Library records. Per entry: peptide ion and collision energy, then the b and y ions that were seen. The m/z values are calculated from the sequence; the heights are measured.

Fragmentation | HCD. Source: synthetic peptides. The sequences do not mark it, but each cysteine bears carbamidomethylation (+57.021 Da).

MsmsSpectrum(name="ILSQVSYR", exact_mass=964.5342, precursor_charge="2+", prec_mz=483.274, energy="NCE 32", ions={
    175.119: (5, "y_1"),
    227.175: (13, "b_2"),
    314.207: (1, "b_3"),
    338.182: (1, "y_2"),
    425.214: (11, "y_3"),
    524.283: (15, "y_4"),
    652.341: (9, "y_5"),
    739.373: (100, "y_6"),
    852.457: (20, "y_7")
})

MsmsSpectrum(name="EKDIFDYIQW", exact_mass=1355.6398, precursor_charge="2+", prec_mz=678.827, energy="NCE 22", ions={
    205.097: (100, "y_1"),
    333.156: (32, "y_2"),
    446.240: (24, "y_3"),
    486.256: (7, "b_4"),
    512.753: (4, "b_8^2"),
    609.303: (5, "y_4"),
    633.324: (8, "b_5"),
    748.351: (11, "b_6"),
    871.398: (6, "y_6"),
    1024.499: (36, "b_8"),
    1152.557: (65, "b_9")
})

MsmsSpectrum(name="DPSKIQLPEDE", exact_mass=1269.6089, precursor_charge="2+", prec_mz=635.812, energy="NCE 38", ions={
    148.060: (59, "y_1"),
    213.087: (28, "b_2"),
    263.087: (64, "y_2"),
    300.119: (27, "b_3"),
    335.182: (2, "b_6^2"),
    391.724: (2, "b_7^2"),
    392.130: (11, "y_3"),
    428.214: (30, "b_4"),
    440.250: (7, "b_8^2"),
    489.183: (100, "y_4"),
    541.298: (29, "b_5"),
    602.267: (9, "y_5"),
    669.357: (28, "b_6"),
    782.441: (22, "b_7"),
    1008.536: (1, "b_9")
})

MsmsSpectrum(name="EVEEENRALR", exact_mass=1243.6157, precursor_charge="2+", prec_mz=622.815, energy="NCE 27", ions={
    175.119: (92, "y_1"),
    229.118: (15, "b_2"),
    288.203: (6, "y_2"),
    315.196: (56, "y_5^2"),
    359.240: (22, "y_3"),
    379.717: (34, "y_6^2"),
    444.238: (82, "y_7^2"),
    508.760: (14, "y_8^2"),
    558.294: (100, "y_9^2"),
    616.246: (7, "b_5"),
    629.384: (17, "y_5"),
    886.390: (9, "b_7"),
    957.427: (9, "b_8"),
    1070.511: (68, "b_9")
})

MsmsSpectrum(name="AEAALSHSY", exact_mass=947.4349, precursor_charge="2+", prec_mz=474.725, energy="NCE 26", ions={
    182.081: (2, "y_1"),
    201.087: (100, "b_2"),
    269.113: (3, "y_2"),
    272.124: (32, "b_3"),
    303.648: (2, "y_5^2"),
    339.166: (2, "y_6^2"),
    343.161: (11, "b_4"),
    374.685: (5, "y_7^2"),
    406.172: (14, "y_3"),
    439.206: (2, "y_8^2"),
    456.245: (2, "b_5"),
    493.204: (29, "y_4"),
    606.288: (28, "y_5"),
    677.325: (31, "y_6"),
    748.362: (81, "y_7"),
    877.405: (3, "y_8")
})

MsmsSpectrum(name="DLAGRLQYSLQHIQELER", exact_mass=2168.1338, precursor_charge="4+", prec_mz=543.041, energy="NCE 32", ions={
    175.119: (4, "y_1"),
    229.118: (12, "b_2"),
    417.246: (2, "y_3"),
    462.749: (10, "y_7^2"),
    546.288: (4, "y_4"),
    583.320: (2, "y_9^2"),
    624.003: (20, "y_15^3"),
    626.836: (3, "y_10^2"),
    647.682: (100, "y_16^3"),
    674.347: (20, "y_5"),
    708.367: (4, "y_11^2"),
    754.421: (2, "b_7"),
    787.431: (15, "y_6"),
    828.939: (2, "y_13^2"),
    924.490: (11, "y_7"),
    1052.548: (2, "y_8")
})